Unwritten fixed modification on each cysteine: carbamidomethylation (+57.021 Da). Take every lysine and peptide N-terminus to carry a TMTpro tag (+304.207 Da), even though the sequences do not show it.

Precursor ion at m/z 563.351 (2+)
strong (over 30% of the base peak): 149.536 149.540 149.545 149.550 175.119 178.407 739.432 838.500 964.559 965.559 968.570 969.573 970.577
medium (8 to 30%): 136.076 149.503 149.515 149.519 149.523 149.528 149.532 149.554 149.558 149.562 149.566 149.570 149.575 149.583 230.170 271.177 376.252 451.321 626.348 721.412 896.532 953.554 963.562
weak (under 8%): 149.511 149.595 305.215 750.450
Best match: AYSIVIR, 0.98
Modified residues: only the fixed ones; Molecular formula: C46[13C]7H89N11[15N]2O13; Calculated monoisotopic mass: 1124.6878 Da; Explained intensity: 18%; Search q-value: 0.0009; Protein match: E3 ubiquitin-protein ligase UBR5 (UBR5, O95071); Position in protein: 1787-1793; Precursor neutral mass: 1124.687 Da; Residues the ladder does not order: Y2-S3
Labelled peaks: 175.119 -> y(1), 739.432 -> b(4), 838.500 -> b(5), 626.348 -> b(3), 271.177 -> y(2)-17, 376.252 -> b(1), 136.076 -> imm Y, 750.450 -> y(6), 305.215 -> tag ion

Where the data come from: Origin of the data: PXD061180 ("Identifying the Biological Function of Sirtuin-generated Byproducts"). Sample source (organism): Homo sapiens. Conditions of this sample: strain: HCT116; material: cell lysate; extract: soluble fraction after 48-58 °C heat gradient; multiplexed treatments: water control, O-acetyl-ADP-ribose, ADP-ribose, nicotinamide, NAD, AMP (1 mM each). Protease used: trypsin. The fragmentation method was HCD, and the measurements were made on Orbitrap Fusion Lumos.